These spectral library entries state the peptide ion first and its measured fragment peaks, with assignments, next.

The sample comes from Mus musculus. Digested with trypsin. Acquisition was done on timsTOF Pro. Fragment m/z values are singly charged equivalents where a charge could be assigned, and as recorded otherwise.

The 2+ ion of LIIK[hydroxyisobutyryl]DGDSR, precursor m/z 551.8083
(262.1473 4) = y2
(286.2097 6)
(314.2123 6)
(314.6643 3)
(328.1629 3)
(330.1649 3)
(361.2391 4)
(382.1794 4) = y6 2+
(383.1890 6)
(383.2293 5)
(383.2603 1)
(396.1994 6)
(401.2353 4)
(423.1908 6)
(434.2017 8) = y4
(438.7243 16) = y7 2+
(438.7526 5)
(442.3116 3)
(463.7178 6)
(472.2527 3)
(486.2791 5)
(496.7491 8)
(501.7831 7)
(526.4014 6)
(537.9660 7)
(542.2930 3)
(542.7836 6)
(544.2895 4)
(549.2246 41) = y5
(554.3932 12) = b4
(557.3462 3)
(585.3250 4)
(592.2938 3)
(615.1428 3)
(616.3017 2)
(621.2955 5)
(646.3090 3)
(669.4136 2) = b5
(674.4039 2)
(687.3092 2)
(695.4184 2)
(745.3444 4) = y6-H2O
(763.3561 39) = y6
(774.4396 3)
(775.4357 4)
(776.4351 5)
(791.4133 32)
(804.4016 5)
(841.4697 2) = b7
(841.5094 3)
(843.4448 2)
(858.4311 3) = y7-H2O
(876.4415 100) = y7
(877.6439 2)
(878.3288 1)
(886.4884 2)
(888.5165 3)
(988.8094 1)
(1004.5398 8)
(1085.6029 22)
(1102.6140 82) = prec
(1104.6146 60)
Probability correct: 0.90

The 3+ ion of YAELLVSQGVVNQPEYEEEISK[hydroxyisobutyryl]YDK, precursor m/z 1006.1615
(364.1488 4) = b3
(390.1609 3)
(425.2033 10) = y3
(478.2373 4)
(590.3162 19) = b5
(639.3290 10) = y4
(661.3998 3)
(689.3854 44) = b6
(693.8563 3)
(702.3741 3)
(713.3615 6)
(726.3666 37) = y5
(776.4176 9) = b7
(809.3892 5)
(812.4326 9)
(839.4496 11) = y6
(904.4771 11) = b8
(961.4999 6) = b9
(969.4893 4)
(970.4438 6) = y15-NH3 2+
(979.9511 5)
(1000.8254 9)
(1001.4891 8)
(1013.8176 3)
(1024.9811 4)
(1029.5067 5)
(1060.5641 13) = b10
(1067.7371 3)
(1097.5297 4) = y8
(1112.2335 4)
(1156.0352 4) = y19-NH3 2+
(1159.6353 12) = b11
(1161.6349 3)
(1226.5763 9) = y9
(1270.6241 8) = y21 2+
(1401.7273 10) = b13
(1615.7292 35) = y12
(1618.7483 5)
(1726.7832 4) = y13-NH3
(1743.7946 5) = y13
(1790.8942 6) = b16
(1857.8378 26) = y14
(1919.9458 4) = b17
(1956.9146 20) = y15
(2000.2728 3)
(2009.6859 9)
(2015.8696 4)
(2049.9773 9)
(2112.9993 18) = y17
(2161.0117 3) = b19-NH3
(2178.0449 8)
(2241.0547 14) = y18
(2291.1028 19) = b20
(2293.1406 5)
(2328.0896 29) = y19
(2330.0908 11)
(2379.1458 10)
(2427.1421 16) = y20
(2997.4233 7)
(3002.7415 4)
(3016.4673 100) = prec
(3020.4797 35)
(3069.4446 4)
(3203.8147 5)
Probability correct: 0.90